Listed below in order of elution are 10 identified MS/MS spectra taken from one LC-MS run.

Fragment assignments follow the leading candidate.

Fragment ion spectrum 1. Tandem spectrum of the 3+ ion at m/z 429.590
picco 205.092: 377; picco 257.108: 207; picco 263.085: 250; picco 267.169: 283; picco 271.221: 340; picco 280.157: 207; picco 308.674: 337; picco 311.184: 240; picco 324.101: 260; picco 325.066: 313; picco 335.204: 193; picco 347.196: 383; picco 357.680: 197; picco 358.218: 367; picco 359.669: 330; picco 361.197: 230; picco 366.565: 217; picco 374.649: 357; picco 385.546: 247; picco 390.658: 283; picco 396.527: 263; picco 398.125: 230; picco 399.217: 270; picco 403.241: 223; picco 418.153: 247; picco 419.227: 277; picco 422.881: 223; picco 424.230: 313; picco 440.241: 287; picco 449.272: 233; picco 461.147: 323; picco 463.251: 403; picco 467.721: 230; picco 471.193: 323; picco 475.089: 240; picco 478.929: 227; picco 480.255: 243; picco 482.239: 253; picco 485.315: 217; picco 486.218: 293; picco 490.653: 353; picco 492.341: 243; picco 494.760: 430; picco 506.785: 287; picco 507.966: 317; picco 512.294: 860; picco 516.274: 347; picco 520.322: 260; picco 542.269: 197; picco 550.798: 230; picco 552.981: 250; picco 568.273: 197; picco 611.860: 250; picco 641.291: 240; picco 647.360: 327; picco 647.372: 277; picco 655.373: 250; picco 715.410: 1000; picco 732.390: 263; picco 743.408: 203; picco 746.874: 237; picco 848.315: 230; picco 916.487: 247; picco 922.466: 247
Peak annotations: 280.157 y6-NH3++ | 399.217 b4 | 463.251 y5 | 512.294 b5 | 647.372 y7
Peptide candidates: {"RAGNLKAITAGSK": "fairly confident, 90%"}
Protein match: Endonuclease G, mitochondrial (Endog, O08600)
Protein positions: 282-294

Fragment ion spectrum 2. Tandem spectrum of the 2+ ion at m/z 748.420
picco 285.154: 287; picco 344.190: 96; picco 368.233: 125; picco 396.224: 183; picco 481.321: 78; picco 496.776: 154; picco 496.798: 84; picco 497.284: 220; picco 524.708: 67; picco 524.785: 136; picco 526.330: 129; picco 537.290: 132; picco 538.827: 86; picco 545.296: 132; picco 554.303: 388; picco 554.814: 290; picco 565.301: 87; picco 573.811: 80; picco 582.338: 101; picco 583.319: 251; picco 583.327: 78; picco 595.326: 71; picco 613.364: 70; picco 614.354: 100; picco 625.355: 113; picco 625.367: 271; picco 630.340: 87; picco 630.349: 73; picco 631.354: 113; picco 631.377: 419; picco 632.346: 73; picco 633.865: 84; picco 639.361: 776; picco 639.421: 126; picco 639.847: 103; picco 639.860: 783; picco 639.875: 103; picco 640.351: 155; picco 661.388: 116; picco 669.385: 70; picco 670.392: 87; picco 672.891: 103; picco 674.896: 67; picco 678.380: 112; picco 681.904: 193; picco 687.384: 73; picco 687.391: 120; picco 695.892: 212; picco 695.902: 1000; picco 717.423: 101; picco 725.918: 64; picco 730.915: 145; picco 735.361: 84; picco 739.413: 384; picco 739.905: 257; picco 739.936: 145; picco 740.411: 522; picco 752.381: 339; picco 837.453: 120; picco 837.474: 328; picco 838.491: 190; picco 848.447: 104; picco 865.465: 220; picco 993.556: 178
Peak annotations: 285.154 internal NGL | 497.284 b10++ | 545.296 b11-H2O++ | 554.303 b11++ | 573.811 b12-H2O++ | 582.338 y11-H2O++ | 613.364 y6-H2O | 614.354 y6-NH3 | 630.349 b13-H2O++ | 631.377 y6 | 639.361 b13++ | 639.860 b13++ iso1 | 669.385 y13++ | 687.384 b14-NH3++ | 695.902 b14++ | 735.361 b8-NH3 | 739.413 p-H2O++ | 739.905 p-NH3++ | 752.381 b8 | 837.474 a9 | 848.447 b9-NH3 | 865.465 b9 | 993.556 b10
Peptide candidates: {"ASGVGRSHIKNGLLS": "confident, 99%"}
Protein match: 55 kDa erythrocyte membrane protein (Mpp1, P70290)
Protein positions: 290-304

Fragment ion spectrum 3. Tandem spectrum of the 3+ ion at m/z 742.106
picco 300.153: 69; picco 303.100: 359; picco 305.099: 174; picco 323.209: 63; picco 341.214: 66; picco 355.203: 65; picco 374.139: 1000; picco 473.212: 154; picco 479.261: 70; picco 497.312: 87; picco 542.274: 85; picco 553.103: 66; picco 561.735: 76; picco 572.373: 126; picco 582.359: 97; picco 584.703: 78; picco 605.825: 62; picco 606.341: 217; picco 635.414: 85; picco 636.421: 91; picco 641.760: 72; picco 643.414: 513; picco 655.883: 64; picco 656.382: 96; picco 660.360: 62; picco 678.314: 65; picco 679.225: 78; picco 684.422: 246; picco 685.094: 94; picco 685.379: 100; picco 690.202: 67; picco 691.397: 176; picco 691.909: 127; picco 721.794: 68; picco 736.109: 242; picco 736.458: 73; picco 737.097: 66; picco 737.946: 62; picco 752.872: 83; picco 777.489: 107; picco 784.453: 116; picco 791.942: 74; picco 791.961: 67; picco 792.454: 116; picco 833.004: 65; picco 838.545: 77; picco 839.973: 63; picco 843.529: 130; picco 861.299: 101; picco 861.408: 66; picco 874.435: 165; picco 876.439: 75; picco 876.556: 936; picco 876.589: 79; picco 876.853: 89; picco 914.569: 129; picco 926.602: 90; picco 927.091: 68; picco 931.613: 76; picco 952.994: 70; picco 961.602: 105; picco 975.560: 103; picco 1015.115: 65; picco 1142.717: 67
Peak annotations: 300.153 internal EAV | 303.100 b2 | 374.139 b3 | 473.212 b4 | 606.341 b10++ | 635.414 y12++ | 643.414 y6 | 655.883 b11++ | 656.382 b11++ iso1 | 684.422 y19+++ | 691.397 b12++ | 736.109 p-H2O+++ | 839.973 b15++ | 843.529 y8 | 876.556 y16++ | 914.569 y9 | 961.602 y18++ | 975.560 b18++
Peptide candidates: {"(ac)-MEAVPEKKKKVATVPGTLKK": "confident, 99%"}
Protein match: Large ribosomal subunit protein uL30 (Rpl7, P14148)
Protein positions: 1-20

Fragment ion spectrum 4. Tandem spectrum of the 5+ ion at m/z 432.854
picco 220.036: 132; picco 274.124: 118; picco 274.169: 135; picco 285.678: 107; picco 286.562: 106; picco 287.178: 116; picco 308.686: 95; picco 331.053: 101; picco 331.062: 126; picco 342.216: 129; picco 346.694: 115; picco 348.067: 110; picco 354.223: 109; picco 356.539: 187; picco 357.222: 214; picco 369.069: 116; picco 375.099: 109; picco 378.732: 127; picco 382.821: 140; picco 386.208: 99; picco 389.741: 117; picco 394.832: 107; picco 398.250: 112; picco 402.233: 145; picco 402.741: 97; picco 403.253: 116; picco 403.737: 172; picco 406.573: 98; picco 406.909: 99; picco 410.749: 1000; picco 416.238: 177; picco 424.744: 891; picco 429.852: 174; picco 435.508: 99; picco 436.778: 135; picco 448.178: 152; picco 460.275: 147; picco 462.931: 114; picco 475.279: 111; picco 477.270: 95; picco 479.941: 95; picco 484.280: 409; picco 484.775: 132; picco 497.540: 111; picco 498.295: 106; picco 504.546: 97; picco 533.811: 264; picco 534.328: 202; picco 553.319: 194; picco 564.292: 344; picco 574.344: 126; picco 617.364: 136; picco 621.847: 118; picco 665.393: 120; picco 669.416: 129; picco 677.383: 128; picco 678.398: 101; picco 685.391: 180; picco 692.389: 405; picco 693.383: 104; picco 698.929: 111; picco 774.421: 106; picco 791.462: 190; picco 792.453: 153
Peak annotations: 346.694 y5++ | 416.238 b7-NH3++ | 424.744 b7++ | 460.275 y7++ | 533.811 y8++ | 564.292 y4 | 685.391 b11++ | 692.389 y5 | 774.421 y6-NH3 | 791.462 y6
Peptide candidates: {"(ac)-ATRRALHFVFKVKNRFQ": "fairly confident, 90%"}
Protein match: Glyoxalase domain-containing protein 4 (Glod4, Q9CPV4)
Protein positions: 2-18

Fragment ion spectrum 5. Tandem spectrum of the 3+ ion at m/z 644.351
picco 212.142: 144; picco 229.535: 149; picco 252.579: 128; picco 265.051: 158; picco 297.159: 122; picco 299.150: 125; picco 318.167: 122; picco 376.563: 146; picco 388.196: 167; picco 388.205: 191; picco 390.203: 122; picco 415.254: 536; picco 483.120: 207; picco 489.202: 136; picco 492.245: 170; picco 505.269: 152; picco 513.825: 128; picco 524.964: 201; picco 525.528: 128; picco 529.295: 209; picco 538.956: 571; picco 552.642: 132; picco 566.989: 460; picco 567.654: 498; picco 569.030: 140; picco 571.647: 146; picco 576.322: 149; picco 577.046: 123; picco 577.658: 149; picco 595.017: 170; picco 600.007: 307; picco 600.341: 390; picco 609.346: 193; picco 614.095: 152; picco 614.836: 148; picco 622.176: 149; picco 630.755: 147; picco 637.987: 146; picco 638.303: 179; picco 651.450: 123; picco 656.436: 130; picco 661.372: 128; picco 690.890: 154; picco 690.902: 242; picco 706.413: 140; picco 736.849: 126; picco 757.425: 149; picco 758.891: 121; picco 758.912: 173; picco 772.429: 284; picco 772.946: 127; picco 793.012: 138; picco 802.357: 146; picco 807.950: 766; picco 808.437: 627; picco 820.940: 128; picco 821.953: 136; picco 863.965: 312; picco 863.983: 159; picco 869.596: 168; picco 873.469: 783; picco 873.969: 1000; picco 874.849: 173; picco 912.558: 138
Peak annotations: 299.150 b3-H2O | 388.205 b4 | 415.254 y4 | 638.303 b6 | 656.436 y6 | 690.902 y12++ | 758.912 b13++ | 772.429 y13++ | 807.950 y14++ | 863.965 b15++ | 873.469 y15++ | 873.969 y15++ iso1
Peptide candidates: {"GKMAYSYFQAKKIPIVS": "confident, 99%"}
Protein match: Na(+)/H(+) exchange regulatory cofactor NHE-RF3 (Pdzk1, Q9JIL4)
Protein positions: 456-472

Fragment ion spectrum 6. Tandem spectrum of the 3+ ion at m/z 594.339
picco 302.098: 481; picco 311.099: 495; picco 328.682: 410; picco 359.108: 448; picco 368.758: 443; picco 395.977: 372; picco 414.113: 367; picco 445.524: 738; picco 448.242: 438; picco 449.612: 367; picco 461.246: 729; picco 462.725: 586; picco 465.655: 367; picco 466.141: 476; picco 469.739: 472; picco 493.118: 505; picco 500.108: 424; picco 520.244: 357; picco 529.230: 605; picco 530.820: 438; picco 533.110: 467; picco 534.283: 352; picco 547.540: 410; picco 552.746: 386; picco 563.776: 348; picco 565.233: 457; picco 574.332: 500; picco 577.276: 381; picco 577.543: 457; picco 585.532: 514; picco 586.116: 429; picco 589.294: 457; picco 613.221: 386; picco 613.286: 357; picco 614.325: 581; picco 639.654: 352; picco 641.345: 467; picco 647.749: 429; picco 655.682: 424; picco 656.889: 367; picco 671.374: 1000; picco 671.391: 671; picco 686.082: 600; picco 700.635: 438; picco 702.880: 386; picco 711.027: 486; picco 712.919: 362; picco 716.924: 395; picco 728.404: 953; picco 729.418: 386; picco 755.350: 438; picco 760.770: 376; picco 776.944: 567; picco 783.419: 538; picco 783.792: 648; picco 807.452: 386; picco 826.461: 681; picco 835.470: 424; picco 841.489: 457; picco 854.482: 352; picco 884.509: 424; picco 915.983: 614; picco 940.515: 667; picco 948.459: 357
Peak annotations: 461.246 y4 | 574.332 y5 | 614.325 b5 | 712.919 y13++ | 728.404 y7 | 776.944 y14++ | 841.489 y8 | 940.515 b8
Peptide candidates: {"IDQTRVLNLGPITRQG": "confident, 99%"}
Protein match: Uromodulin (Umod, Q91X17)
Protein positions: 594-609

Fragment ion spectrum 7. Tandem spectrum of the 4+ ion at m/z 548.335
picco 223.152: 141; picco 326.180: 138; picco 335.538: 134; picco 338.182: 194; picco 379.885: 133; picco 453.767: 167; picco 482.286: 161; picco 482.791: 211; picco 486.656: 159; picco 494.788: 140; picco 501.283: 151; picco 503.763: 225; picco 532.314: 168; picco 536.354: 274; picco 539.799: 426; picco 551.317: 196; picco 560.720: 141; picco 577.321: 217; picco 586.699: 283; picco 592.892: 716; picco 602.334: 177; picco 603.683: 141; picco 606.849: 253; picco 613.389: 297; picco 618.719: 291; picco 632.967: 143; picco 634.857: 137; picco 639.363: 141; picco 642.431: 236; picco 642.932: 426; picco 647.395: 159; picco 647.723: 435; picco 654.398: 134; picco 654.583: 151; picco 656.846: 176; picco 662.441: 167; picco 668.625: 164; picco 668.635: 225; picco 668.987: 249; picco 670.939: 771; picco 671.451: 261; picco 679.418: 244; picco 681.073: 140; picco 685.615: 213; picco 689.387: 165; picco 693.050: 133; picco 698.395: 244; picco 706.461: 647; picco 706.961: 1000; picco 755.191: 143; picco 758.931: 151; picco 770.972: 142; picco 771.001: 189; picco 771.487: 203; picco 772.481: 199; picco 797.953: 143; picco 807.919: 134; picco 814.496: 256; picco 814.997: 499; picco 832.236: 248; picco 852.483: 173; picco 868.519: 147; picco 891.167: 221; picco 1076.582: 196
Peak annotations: 223.152 a2 | 338.182 b3 | 503.763 b10++ | 536.354 y9++ | 592.892 y10++ | 642.431 y11++ | 647.395 y18+++ | 670.939 y12++ | 706.461 y13++ | 706.961 y13++ iso1 | 758.931 b15-H2O++ | 770.972 y14++ | 814.496 y15++ | 814.997 y15++ iso1
Peptide candidates: {"HISPKSEAGVISKSLVRLLR": "fairly confident, 90%"}
Protein match: AP-3 complex subunit beta-1 (Ap3b1, Q9Z1T1)
Protein positions: 326-345

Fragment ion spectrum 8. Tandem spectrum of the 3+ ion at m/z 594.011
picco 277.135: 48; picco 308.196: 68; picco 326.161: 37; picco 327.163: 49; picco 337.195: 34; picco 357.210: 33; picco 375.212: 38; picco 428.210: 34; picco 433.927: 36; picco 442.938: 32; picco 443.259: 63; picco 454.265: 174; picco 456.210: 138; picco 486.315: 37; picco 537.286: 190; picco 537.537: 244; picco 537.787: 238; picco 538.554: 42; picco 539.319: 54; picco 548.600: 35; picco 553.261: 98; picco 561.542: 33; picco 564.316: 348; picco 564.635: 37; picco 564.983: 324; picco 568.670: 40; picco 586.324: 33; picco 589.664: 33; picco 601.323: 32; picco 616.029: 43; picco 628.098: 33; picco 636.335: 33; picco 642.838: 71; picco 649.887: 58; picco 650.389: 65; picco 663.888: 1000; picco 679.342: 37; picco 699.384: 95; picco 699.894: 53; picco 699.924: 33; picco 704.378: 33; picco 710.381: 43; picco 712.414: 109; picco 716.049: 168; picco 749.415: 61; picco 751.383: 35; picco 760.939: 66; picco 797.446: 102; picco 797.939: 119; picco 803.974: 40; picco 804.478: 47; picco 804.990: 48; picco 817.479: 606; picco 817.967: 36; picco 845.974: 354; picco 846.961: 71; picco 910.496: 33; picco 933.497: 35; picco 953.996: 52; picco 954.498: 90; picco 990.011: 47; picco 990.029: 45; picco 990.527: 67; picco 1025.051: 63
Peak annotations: 308.196 internal PPL | 326.161 b6++ | 337.195 b3 | 357.210 y3 | 454.265 y4 | 649.887 y12-NH3++ | 650.389 y6 | 663.888 b12++ | 712.414 b13++ | 760.939 b14++ | 817.479 b15++ | 817.967 y15-NH3++
Peptide candidates: {"KAHQDALPRLPVPPLQ": "fairly confident, 90%"}
Protein match: Carnitine O-acetyltransferase (Crat, P47934)
Protein positions: 29-44

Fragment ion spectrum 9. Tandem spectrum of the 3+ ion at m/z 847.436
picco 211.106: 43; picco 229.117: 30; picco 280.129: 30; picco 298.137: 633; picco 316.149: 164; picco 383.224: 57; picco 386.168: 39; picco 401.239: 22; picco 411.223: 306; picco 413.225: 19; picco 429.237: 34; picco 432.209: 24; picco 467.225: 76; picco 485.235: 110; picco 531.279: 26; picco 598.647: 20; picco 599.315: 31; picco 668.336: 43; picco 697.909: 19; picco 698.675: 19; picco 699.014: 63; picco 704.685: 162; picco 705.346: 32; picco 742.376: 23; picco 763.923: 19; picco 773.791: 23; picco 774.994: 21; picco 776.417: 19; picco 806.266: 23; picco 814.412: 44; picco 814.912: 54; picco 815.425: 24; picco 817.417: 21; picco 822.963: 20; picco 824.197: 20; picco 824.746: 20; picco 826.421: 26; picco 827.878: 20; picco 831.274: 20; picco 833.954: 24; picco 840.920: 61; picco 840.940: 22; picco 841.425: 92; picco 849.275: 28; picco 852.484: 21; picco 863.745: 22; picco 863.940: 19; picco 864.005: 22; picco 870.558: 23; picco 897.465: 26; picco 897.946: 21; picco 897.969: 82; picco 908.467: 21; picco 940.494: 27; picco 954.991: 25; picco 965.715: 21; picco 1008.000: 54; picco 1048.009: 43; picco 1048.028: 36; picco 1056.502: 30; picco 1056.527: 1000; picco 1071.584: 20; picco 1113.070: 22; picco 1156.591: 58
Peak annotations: 211.106 b2-H2O | 229.117 b2 | 298.137 b3-H2O | 316.149 b3 | 386.168 internal PSNS | 401.239 a4 | 411.223 b4-H2O | 429.237 b4 | 432.209 y4 | 485.235 internal PSNSV | 531.279 y5 | 668.336 y6 | 814.412 y15++ | 814.912 y15++ iso1 | 841.425 p-H2O+++ | 863.940 y16++ | 1008.000 y19++ | 1048.009 y20-NH3++ | 1056.527 y20++ | 1113.070 y21++ | 1156.591 y22++
Peptide candidates: {"(ac)-SVSIPSNSVPSSASRFQVHVINEG": "fairly confident, 90%"}
Protein match: Solute carrier family 12 member 1 (Slc12a1, P55014)
Protein positions: 2-25

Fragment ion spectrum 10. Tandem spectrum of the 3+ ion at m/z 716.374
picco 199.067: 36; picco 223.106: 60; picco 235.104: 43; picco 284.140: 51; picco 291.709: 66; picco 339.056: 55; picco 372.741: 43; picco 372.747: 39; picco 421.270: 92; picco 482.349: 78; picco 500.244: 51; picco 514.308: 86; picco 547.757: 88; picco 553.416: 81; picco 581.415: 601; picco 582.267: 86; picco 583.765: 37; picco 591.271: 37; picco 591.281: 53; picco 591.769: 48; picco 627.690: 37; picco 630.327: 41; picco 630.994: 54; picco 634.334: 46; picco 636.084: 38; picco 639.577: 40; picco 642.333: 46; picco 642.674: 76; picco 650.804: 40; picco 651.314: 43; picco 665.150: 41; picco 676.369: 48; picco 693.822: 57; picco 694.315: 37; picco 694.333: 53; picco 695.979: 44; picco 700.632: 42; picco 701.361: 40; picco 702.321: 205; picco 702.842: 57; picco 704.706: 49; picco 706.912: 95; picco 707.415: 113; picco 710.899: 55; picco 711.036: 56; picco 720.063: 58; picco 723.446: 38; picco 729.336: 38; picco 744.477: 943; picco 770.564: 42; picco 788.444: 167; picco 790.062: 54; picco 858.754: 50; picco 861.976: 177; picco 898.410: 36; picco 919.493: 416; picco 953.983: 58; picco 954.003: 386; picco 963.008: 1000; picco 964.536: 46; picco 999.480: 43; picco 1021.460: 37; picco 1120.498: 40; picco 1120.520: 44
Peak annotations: 223.106 y2 | 284.140 internal PW | 372.741 b6++ | 421.270 b7++ | 482.349 b4 | 514.308 b8++ | 553.416 a5 | 581.415 b5 | 582.267 internal RYFD | 702.321 y11++ | 706.912 b11++ | 707.415 b11++ iso1 | 744.477 b6 | 788.444 b12++ | 861.976 b13++ | 919.493 b14++ | 954.003 b15-H2O++ | 963.008 b15++ | 1120.498 y9
Peptide candidates: {"RLLVVYPWTQRYFDSFG": "confident, 99%"}

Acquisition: The sample was obtained from Mus musculus. Conditions of this sample: material: kidney; extract: endogenous peptide extract. Proteolytic digestion was not part of the sample preparation. Analysis was carried out on timsTOF HT.